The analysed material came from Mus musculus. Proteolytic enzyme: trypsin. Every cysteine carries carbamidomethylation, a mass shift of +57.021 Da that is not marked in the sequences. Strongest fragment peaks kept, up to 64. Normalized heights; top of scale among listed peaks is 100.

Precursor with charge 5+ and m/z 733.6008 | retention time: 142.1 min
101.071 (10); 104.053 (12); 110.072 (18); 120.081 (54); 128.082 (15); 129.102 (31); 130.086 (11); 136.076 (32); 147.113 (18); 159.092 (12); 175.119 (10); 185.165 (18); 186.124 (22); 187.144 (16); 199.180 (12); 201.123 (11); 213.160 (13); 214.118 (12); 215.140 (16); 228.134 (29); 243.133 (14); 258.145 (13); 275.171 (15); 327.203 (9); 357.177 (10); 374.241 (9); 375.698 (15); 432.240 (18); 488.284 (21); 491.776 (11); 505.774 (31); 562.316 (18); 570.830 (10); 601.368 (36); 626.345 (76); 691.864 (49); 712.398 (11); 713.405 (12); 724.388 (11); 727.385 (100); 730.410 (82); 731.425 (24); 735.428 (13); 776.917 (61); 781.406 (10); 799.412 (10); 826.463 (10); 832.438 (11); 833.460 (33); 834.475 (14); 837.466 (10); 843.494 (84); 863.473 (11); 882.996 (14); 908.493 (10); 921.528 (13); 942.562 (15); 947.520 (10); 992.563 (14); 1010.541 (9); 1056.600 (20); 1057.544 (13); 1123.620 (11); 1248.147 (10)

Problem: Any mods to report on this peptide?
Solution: No modifications to list.

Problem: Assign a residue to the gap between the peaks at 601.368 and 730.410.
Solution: Spacing 129.042 -> glutamate (E), residue mass 129.043.

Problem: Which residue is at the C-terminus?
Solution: K, lysine.

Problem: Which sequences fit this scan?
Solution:
- IRDVHELFLQMAVLVEKQEDTLNVIELNVQK | very high, 99%

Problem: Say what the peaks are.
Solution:
727.385 → b12 2+
843.494 → y7
730.410 → y6
626.345 → b10 2+
776.917 → b13 2+
120.081 → F immonium
691.864 → b11 2+
601.368 → y5
833.460 → b14 2+
505.774 → b8 2+
129.102 → y1-H2O
228.134 → internal LN
186.124 → internal NV-CO
488.284 → y4
1056.600 → y9
185.165 → internal VL-CO
562.316 → b9 2+
432.240 → b7 2+
110.072 → H immonium
147.113 → y1
215.140 → internal TL
187.144 → internal TL-CO
375.698 → b6 2+
275.171 → y2
942.562 → y8
882.996 → b15 2+
243.133 → internal EL
213.160 → internal VL
258.145 → y2-NH3
214.118 → internal NV
104.053 → M immonium
832.438 → b21 3+
1123.620 → b9
863.473 → b7
130.086 → y1-NH3
712.398 → y6-H2O
357.177 → internal ELN
947.520 → b16 2+
1248.147 → b21 2+
826.463 → y7-NH3
101.071 → Q immonium
374.241 → y3
1010.541 → b8
327.203 → internal LNV

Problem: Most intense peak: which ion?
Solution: The ion b12 2+ gives the peak at m/z 727.385; it corresponds to the first 12 residues (IRDVHELFLQMA), charge 2+.

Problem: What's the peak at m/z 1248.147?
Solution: m/z 1248.147 represents b21 2+, namely the first 21 residues (IRDVHELFLQMAVLVEKQEDT), charge 2+.

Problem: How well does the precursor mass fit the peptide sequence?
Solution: The theoretical m/z is 733.6014, which gives an error of -0.8 ppm.